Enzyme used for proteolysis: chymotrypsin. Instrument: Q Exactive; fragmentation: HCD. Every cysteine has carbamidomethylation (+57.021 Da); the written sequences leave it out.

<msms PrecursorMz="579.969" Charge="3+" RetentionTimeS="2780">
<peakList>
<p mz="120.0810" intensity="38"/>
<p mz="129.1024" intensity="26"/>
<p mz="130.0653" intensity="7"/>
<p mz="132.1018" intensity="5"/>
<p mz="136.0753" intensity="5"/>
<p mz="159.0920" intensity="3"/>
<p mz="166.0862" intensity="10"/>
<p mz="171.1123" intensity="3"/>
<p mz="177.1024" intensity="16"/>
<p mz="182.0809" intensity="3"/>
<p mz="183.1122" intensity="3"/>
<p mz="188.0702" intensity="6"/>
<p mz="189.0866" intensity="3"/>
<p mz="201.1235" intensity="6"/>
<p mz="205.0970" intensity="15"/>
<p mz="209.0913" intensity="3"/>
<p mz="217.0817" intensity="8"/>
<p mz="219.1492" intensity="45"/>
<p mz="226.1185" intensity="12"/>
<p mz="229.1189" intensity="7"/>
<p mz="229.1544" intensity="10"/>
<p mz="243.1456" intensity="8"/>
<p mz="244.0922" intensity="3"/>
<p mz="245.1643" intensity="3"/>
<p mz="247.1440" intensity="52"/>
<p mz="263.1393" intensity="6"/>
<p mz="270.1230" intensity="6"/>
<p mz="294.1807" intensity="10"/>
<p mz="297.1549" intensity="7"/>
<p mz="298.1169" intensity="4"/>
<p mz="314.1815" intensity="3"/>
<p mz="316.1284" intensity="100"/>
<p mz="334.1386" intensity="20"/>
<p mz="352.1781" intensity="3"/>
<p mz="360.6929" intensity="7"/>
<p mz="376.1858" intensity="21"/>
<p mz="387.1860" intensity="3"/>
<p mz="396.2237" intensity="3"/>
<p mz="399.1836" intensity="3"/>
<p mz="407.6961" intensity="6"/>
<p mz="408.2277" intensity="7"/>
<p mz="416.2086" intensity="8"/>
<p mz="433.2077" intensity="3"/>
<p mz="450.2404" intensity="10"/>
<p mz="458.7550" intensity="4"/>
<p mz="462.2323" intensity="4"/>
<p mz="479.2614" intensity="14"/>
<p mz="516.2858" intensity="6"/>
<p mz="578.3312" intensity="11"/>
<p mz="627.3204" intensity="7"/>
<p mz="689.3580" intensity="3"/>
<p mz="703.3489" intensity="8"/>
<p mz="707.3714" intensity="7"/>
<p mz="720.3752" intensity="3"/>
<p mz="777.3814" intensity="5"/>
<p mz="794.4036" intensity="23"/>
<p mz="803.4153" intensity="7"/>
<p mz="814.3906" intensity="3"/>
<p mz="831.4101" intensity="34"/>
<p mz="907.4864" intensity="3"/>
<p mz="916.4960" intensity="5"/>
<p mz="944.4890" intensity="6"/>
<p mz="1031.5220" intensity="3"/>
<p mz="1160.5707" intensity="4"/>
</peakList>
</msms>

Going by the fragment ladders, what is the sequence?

At charge 3+, a precursor m/z of 579.969 gives a neutral mass of 1736.885 Da.

We read the y series from the C-terminus, starting from water plus a proton (19.018):
y1 166.0862: +147.0684 = F
y2 294.1807: +128.0945 = K
y3 408.2277: +114.0470 = N
y4 479.2614: +71.0337 = A
y5 578.3312: +99.0698 = V
y6 707.3714: +129.0402 = E
y7 794.4036: +87.0322 = S
y8 907.4864: +113.0828 = L/I
MH+ - last y ion: 830.41 = a gap of unknown composition

b ladder from the N-terminus, baseline proton = 1.007:
b2 205.0970: +204.0897 = possibly F + G (order not shown)
b 703.3489: +498.2519 = a gap of unknown composition
b 831.4101: +128.0612 = Q
b 944.4890: +113.0789 = L/I
b 1031.5220: +87.0330 = S
b 1160.5707: +129.0487 = E

Combined: <gap 204.0897><gap 498.2519>QLSEVANKF. These steps give only the mass of each gap. Each L may be isoleucine.

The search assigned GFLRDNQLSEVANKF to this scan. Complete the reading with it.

The gap of 204.0897 is GF, calculated 204.090.
The gap of 498.2519 is LRDN, calculated 498.255.
The whole peptide comes to 1736.885 Da, against 1736.885 measured.

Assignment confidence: 0.99
Fragment ions: imm. F at 120.0810, y1 at 166.0862, a2 at 177.1024, b2 at 205.0970, y2 at 294.1807, internal ANK at 314.1815, b6^2+ at 352.1781, internal SEVA at 387.1860, b7-NH3^2+ at 407.6961, y3 at 408.2277, b7^2+ at 416.2086, y4-NH3 at 462.2323, y4 at 479.2614, y5 at 578.3312, y6-H2O at 689.3580, b6 at 703.3489, y6 at 707.3714, y7-NH3 at 777.3814, y7 at 794.4036, a7 at 803.4153, b7-NH3 at 814.3906, b7 at 831.4101, y8 at 907.4864, a8 at 916.4960, b8 at 944.4890, b9 at 1031.5220, b10 at 1160.5707